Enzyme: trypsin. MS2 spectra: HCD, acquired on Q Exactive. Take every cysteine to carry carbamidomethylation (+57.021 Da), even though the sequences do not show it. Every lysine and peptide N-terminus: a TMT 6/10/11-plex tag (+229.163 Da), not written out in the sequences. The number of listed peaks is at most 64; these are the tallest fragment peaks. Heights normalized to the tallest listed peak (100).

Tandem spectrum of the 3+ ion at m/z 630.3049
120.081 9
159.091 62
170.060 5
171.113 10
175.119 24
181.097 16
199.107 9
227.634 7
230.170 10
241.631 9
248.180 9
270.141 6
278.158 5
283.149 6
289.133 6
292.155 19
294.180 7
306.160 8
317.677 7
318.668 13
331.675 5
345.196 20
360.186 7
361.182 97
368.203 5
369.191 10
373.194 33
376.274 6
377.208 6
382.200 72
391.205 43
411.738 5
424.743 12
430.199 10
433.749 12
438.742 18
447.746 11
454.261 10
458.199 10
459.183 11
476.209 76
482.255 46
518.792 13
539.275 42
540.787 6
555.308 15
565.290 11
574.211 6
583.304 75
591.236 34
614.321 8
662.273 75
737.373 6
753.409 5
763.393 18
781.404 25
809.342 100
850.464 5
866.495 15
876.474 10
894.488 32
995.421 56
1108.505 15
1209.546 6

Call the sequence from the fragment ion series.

The 3+ precursor ion, m/z 630.3049, has neutral mass 1887.893 Da.

The y ions, taken from the C-terminus, build up from water plus a proton (19.018):
y1 175.119: +156.101 = R
y(n) 361.182: +186.063 = a gap, perhaps W, or A + D, or E + G
y(n) 476.209: +115.027 = maybe D
y(n) 591.236: +115.027 = D
y(n) 662.273: +71.037 = A
y(n) 809.342: +147.069 = F
y(n) 995.421: +186.079 = W
y(n) 1108.505: +113.084 = L/I
y(n) 1209.546: +101.041 = T
Interval from the last y ion to the full peptide (MH+): 679.35 = a stretch of undetermined residues

b ions: N-terminus first, starting mass one proton (1.007):
b1 345.196: +344.189 = D with the terminal +229.16
b2 482.255: +137.059 = H
b3 583.304: +101.049 = T
b5 781.404: +198.100 = a gap, perhaps P + T
b6 894.488: +113.084 = L/I

Joining the ladders at b 583.304 and y 1209.546: 97.06 = P

The steps fix DHTPTLWFAD(115.027 Da)(186.063 Da)R, where a mass stands for residues that they leave open. Each L may be isoleucine.

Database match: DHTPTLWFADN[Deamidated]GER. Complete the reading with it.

115.027: N[Deamidated], 115.027 by calculation
186.063: GE, 186.064 by calculation
The whole peptide comes to 1887.895 Da, against 1887.893 measured.

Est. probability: 0.99
Explained peaks:
- 809.342: y7
- 361.182: y3
- 476.209: y4
- 583.304: b3
- 662.273: y6
- 382.200: b5-H2O++
- 159.091: imm W
- 995.421: y8
- 482.255: b2
- 391.205: b5++
- 591.236: y5
- 894.488: b6
- 781.404: b5
- 175.119: y1
- 345.196: b1
- 292.155: b3++
- 438.742: b6-H2O++
- 763.393: b5-H2O
- 181.097: y3++
- 866.495: a6
- 1108.505: y9
- 555.308: a3
- 447.746: b6++
- 459.183: y4-NH3
- 565.290: b3-H2O
- 454.261: a2
- 171.113: TP-CO internal
- 458.199: y4-H2O
- 876.474: b6-H2O
- 230.170: whole tag
- 199.107: TP internal
- 120.081: imm F
- 241.631: b2++
- 614.321: b8++
- 283.149: b3-H2O++
- 1209.546: y10
- 540.787: b7++
- 574.211: y5-NH3
- 331.675: b4-H2O++
- 753.409: a5